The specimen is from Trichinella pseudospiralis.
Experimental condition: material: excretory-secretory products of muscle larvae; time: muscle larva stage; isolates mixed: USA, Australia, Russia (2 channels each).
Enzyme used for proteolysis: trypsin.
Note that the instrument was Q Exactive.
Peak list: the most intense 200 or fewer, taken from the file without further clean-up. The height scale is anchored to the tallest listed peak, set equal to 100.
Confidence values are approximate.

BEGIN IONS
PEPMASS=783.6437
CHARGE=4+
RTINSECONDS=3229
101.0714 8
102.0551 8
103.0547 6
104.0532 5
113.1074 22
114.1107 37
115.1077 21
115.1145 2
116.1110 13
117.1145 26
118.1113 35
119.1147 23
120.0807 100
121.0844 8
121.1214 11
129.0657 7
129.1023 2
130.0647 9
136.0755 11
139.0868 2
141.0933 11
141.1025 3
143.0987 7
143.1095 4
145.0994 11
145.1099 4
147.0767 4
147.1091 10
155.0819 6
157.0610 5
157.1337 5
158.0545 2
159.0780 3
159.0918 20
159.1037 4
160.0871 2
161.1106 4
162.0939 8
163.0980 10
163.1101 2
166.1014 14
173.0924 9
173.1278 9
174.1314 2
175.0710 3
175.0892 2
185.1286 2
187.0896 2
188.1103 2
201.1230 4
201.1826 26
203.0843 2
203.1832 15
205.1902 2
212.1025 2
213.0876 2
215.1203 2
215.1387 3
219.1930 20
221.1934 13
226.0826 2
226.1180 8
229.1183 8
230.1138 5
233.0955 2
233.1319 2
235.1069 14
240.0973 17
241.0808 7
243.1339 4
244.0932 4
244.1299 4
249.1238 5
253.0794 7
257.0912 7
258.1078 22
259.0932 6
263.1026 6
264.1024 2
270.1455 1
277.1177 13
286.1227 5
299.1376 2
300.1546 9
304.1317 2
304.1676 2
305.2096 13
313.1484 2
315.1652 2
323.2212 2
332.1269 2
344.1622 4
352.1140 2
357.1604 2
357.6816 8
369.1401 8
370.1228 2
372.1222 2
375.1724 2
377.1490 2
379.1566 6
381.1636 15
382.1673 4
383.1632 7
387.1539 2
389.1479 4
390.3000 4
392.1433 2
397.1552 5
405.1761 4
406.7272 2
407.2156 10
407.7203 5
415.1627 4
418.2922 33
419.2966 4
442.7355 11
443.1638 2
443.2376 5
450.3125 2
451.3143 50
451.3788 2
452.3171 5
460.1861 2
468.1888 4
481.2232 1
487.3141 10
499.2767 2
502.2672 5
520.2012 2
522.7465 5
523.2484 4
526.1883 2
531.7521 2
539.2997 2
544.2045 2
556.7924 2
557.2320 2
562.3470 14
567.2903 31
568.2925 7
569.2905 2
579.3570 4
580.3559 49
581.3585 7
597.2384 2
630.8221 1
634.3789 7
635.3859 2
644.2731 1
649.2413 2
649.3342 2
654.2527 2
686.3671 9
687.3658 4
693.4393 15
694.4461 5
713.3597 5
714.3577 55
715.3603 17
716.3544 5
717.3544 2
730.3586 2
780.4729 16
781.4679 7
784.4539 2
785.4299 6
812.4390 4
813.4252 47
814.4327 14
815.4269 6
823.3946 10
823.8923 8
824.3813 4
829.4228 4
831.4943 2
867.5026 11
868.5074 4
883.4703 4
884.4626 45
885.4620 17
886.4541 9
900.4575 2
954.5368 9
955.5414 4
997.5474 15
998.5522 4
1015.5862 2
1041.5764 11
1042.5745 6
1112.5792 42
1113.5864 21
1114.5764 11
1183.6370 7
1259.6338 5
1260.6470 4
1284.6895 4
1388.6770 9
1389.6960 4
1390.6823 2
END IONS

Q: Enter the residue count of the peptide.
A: The peptide is 23 residues long.

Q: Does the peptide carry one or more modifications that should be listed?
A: Yes, the peptide has an iTRAQ 8-plex tag on the N-terminus, methylthio (MMTS) blocking on C2 and an iTRAQ 8-plex tag on K23.

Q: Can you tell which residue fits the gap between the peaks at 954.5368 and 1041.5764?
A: They sit 87.0396 apart, and that matches serine (S) (residue mass 87.0320).

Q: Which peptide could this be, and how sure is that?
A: [iTRAQ8plex]-LC[Methylthio]FVALDFEQEMATAASSSSLEK[iTRAQ8plex]
Est. probability: 99%

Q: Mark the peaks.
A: y1 +K[iTRAQ8plex] (451.3143), y2 +E (580.3559), y3 +L (693.4393), y4 +S (780.4729), y5 +S (867.5026), y6 +S (954.5368), y7 +S (1041.5764), y9 +AA (1183.6370), y10 +T (1284.6895), b1 +[iTRAQ8plex]-L (418.2922), b2 +C[Methylthio] (567.2903), b3 +F (714.3577), b4 +V (813.4252), b5 +A (884.4626), b6 +L (997.5474), b7 +D (1112.5792), b8 +F (1259.6338), b9 +E (1388.6770), y2-H2O (562.3470), a1 (390.3000), a2 (539.2997), a3 (686.3671), a4 (785.4299), int SS-CO (147.0767), int AT-H2O (155.0819), int SS-H2O (157.0610), int AL-CO (157.1337), int AT (173.0924), int SL-CO (173.1278), int SS (175.0710), int MA-CO (175.0892), int AL (185.1286), int SL (201.1230), int MA (203.0843), int AAS-H2O (212.1025), int LE-CO (215.1387), int ATA-H2O (226.1180), int LD (229.1183), int AAS (230.1138), int DF-CO (235.1069), int EQ-H2O (240.0973), int LE (243.1339), int ATA (244.1299), int FE-CO (249.1238), int EQ (258.1078), int DF (263.1026), int FE (277.1177), int MAT-H2O (286.1227), int ALD (300.1546), int MAT (304.1317), int ATAA (315.1652), int EMA (332.1269), int QEM (389.1479), int DFE (392.1433), int FEQ (405.1761), int QEMA (460.1861), int DFEQ (520.2012), imm(Q) (101.0714), imm(E) (102.0551), imm(M) (104.0532), tag ion (305.2096), reporter (113.1074), reporter (114.1107), reporter (115.1077), reporter (115.1145), reporter (116.1110), reporter (117.1145), reporter (118.1113), reporter (119.1147), reporter (121.1214), int SL-CO iso1 (174.1314), b1 iso1 (419.2966), y1 iso1 (452.3171), b2 iso1 (568.2925), b2 iso2 (569.2905), y2 iso1 (581.3585), a3 iso1 (687.3658), y3 iso1 (694.4461), b3 iso1 (715.3603), b4 iso1 (814.4327), y5 iso1 (868.5074), b5 iso1 (885.4620), y6 iso1 (955.5414), b6 iso1 (998.5522), y7 iso1 (1042.5745), b7 iso1 (1113.5864), b8 iso1 (1260.6470)

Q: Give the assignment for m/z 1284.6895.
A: At m/z 1284.6895 the ion is y10, which denotes the last 10 residues (TAASSSSLEK), charge 1+.

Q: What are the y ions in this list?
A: y1, y2, y3, y4, y5, y6, y7, y9 and y10.

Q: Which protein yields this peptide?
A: Actin-5C (Act5C, A0A0V0XJI8), residues 237 to 259.